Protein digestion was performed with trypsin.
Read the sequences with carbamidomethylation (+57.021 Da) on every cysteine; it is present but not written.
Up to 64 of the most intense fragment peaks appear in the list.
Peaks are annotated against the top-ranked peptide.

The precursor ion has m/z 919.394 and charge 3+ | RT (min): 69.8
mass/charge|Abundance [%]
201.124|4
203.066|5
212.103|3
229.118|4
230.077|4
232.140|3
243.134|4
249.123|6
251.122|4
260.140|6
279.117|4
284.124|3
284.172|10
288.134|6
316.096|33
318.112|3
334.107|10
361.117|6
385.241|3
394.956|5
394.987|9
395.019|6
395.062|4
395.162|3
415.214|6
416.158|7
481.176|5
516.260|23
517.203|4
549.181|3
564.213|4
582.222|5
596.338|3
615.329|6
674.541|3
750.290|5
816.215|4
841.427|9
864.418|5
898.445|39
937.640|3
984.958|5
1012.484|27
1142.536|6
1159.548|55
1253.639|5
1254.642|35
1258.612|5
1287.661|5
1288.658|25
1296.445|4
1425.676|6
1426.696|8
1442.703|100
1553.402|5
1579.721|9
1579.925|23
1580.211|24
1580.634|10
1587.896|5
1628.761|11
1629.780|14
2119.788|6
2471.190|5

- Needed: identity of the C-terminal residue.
  Lysine, i.e. K.

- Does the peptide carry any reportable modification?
  Nope.

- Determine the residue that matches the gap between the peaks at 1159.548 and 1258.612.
  They sit 99.064 apart, and that matches valine (V) (residue mass 99.068).

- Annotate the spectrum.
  {"201.124": "int. VT", "203.066": "b2", "229.118": "int. EV", "230.077": "int. ND", "249.123": "int. FT", "251.122": "int. MF-CO", "260.140": "int. TW-CO", "279.117": "int. MF", "284.124": "int. GEP", "284.172": "y2", "288.134": "int. TW", "316.096": "b3-H2O", "318.112": "int. MGE", "334.107": "b3", "361.117": "int. NDM", "415.214": "y3", "416.158": "int. WND", "481.176": "b4", "516.260": "y4", "517.203": "int. TWND", "564.213": "b5-H2O", "582.222": "b5", "615.329": "y5", "750.290": "b6-H2O", "841.427": "y7", "898.445": "y8", "1012.484": "y9", "1142.536": "y10-NH3", "1159.548": "y10", "1258.612": "y11", "1296.445": "b11-H2O", "1425.676": "y13-NH3", "1442.703": "y13", "1580.634": "b14-NH3", "1628.761": "y15"}

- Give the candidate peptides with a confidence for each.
  DSMFTWNDMGEPSVFNGPEVTMHK
Confidence: very strong

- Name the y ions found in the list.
  y2, y3, y4, y5, y7, y8, y9, y10, y11, y13 and y15.

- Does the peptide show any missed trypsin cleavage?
  It has none.

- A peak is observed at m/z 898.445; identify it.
  m/z 898.445 is assigned as y8, that is, the last 8 residues (GPEVTMHK), charge 1+.

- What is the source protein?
  Glucosidase II subunit alpha (G4M039), residues 547 to 570.